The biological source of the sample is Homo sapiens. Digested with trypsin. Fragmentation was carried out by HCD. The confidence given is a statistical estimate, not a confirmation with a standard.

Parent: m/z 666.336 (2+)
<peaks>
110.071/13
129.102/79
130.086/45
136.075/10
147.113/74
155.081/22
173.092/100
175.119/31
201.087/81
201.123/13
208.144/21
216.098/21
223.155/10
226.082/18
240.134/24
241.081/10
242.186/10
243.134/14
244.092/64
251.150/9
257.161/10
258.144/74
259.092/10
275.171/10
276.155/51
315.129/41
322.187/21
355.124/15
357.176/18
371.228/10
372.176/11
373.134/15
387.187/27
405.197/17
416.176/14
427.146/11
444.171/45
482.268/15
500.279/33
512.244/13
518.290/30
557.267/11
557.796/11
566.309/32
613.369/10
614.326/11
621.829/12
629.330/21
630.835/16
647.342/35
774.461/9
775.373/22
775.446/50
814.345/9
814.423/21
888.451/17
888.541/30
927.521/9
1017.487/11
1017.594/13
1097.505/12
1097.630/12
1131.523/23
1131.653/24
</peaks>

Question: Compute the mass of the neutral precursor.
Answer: Neutral mass = 2 × (m/z − 1.00728) = 1330.657 Da.

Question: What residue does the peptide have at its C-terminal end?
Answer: It is lysine (K).

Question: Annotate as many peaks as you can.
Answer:
- 147.113: y1
- 276.155: y2
- 405.197: y3
- 201.087: b2
- 315.129: b3
- 444.171: b4
- 129.102: y1-H2O
- 130.086: y1-NH3
- 258.144: y2-H2O
- 387.187: y3-H2O
- 427.146: b4-NH3
- 173.092: a2
- 416.176: a4
- 355.124: internal ENE-H2O
- 357.176: internal NEL
- 371.228: internal ELK
- 372.176: internal ELE
- 373.134: internal ENE

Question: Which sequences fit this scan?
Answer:
1. AENELKELEQ(+0.98)K (confidence 0.99)